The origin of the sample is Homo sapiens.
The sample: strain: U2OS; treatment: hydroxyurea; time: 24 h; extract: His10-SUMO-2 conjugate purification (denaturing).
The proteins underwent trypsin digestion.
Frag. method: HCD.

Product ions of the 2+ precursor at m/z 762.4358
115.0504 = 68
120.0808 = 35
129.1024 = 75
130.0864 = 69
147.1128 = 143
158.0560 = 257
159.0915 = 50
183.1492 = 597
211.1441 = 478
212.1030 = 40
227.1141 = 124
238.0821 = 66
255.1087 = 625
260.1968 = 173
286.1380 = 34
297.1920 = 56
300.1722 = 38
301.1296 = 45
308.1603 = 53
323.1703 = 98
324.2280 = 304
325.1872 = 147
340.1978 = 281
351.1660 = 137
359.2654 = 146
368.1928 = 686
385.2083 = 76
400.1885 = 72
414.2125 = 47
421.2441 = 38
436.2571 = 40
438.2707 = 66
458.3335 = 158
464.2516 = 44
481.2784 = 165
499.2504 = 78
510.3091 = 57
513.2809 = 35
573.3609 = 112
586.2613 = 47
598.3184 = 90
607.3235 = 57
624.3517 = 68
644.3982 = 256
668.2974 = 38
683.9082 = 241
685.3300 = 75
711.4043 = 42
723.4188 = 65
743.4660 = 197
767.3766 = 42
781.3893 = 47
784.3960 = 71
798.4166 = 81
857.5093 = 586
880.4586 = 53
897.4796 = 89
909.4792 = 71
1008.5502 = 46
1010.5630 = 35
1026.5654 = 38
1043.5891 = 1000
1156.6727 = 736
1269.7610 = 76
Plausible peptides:
1) [+43.0058]-NPILWNVADVVIK	almost certain
Modifications: carbamylation on the N-terminus; Elemental formula: C71H114N18O19; Precursor error: +4.1 ppm; From protein: Dolichyl-diphosphooligosaccharide--protein glycosyltransferase subunit 2 (RPN2, P04844); Protein's organism: Homo sapiens; Observed mass: 1522.857 Da
Ions assigned:
y1-H2O: 129.10
y1-NH3: 130.09
y1: 147.11
b1: 158.06
immonium W: 159.09
internal PI-CO: 183.15
internal PI: 211.14
a2: 227.11
b2-NH3: 238.08
b2: 255.11
y2: 260.20
internal VAD: 286.14
internal LW: 300.17
internal WN: 301.13
internal PIL: 324.23
a3: 340.20
b3-NH3: 351.17
y3: 359.27
b3: 368.19
internal VADV: 385.21
internal LWN: 414.21
y4: 458.33
b4-NH3: 464.25
b4: 481.28
internal PILW: 510.31
internal LWNV: 513.28
y5: 573.36
internal PILWN: 624.35
y6: 644.40
y12++: 683.91
internal PILWNV: 723.42
y7: 743.47
y8: 857.51
y9-NH3: 1026.57
y9: 1043.59
y10: 1156.67
y11: 1269.76